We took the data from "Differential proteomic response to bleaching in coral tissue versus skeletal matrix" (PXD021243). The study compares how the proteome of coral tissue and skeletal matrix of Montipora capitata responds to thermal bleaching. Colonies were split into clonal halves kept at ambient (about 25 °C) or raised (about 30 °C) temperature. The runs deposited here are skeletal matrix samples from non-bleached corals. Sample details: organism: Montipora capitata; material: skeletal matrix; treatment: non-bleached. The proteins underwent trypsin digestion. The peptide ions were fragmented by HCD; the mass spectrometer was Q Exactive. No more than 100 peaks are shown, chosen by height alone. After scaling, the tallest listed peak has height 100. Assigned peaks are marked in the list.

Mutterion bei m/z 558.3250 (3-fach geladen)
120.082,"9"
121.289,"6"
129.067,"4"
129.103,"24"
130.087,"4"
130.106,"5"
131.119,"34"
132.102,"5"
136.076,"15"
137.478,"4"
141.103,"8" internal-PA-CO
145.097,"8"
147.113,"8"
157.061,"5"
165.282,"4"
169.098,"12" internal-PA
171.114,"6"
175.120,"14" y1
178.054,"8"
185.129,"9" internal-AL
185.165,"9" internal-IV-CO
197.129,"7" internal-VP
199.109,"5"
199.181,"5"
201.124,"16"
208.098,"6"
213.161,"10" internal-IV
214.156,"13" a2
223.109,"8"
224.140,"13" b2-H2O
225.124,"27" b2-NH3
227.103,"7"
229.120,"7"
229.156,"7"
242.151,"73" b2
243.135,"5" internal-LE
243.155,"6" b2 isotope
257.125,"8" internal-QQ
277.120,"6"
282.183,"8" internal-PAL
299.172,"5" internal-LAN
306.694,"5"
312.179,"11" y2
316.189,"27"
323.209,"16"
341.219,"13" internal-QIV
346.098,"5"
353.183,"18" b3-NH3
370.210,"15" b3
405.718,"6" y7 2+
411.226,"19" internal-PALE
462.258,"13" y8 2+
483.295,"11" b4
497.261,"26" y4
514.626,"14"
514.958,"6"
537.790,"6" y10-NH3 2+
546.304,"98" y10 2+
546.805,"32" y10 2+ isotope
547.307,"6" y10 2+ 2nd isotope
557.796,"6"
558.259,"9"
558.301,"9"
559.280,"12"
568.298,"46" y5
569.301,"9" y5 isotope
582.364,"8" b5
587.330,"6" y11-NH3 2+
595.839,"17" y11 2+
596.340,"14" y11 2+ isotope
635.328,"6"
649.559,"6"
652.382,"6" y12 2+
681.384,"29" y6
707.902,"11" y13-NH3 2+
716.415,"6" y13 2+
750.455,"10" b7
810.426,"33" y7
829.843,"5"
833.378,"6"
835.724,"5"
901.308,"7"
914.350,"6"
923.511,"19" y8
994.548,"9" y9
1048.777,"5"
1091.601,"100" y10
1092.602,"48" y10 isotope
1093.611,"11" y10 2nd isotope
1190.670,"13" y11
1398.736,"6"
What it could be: {"IQQIVPALELANAHR": 0.99}
Modified residues: none
Elemental formula: C74H125N23O21
Precursor mass error: +6.6 ppm
Measured neutral mass: 1671.953 Da
Termini: one end was not made by the enzyme